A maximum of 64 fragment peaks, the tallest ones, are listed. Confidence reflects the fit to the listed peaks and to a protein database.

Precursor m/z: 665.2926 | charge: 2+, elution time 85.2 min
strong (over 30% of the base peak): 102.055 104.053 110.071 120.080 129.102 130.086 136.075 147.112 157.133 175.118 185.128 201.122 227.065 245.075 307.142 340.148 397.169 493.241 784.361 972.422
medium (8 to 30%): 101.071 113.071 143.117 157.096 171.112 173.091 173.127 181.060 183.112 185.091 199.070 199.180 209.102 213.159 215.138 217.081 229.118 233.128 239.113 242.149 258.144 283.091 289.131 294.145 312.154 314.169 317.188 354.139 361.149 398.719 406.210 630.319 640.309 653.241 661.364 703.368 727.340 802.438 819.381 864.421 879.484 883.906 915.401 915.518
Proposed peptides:
1) EDIGMGSFSVC[+57.0215]K (very high)
PTMs: carbamidomethylation on C11
Formula: C55H88N14O20S2
Precursor error: -2.6 ppm
Matched intensity: 56%
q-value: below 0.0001
Source protein: Ribosomal protein S6 kinase (RPS6KA1, A0A671VA79)
Location: 450-461
Protein's organism: Sparus aurata
Order taken from the database: E1-D2
Assigned peaks: a1 102.055 | Imm-M 104.053 | Imm-F 120.080 | y1-H2O 129.102 | y1-NH3 130.086 | internal IG-CO 143.117 | y1 147.112 | internal IG 171.112 | internal DI-CO 201.122 | a2 217.081 | b2-H2O 227.065 | internal DI 229.118 | b2 245.075 | y2-H2O 289.131 | y2 307.142 | b3-H2O 340.148 | b4-H2O 397.169 | y3 406.210 | y4 493.241 | y5 640.309 | y6 727.340 | y7 784.361 | y8 915.401 | y9 972.422

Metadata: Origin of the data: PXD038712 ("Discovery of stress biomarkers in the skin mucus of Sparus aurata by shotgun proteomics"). Organism of origin: Sparus aurata. The proteins had been digested by trypsin. The mass spectrometer was Q Exactive.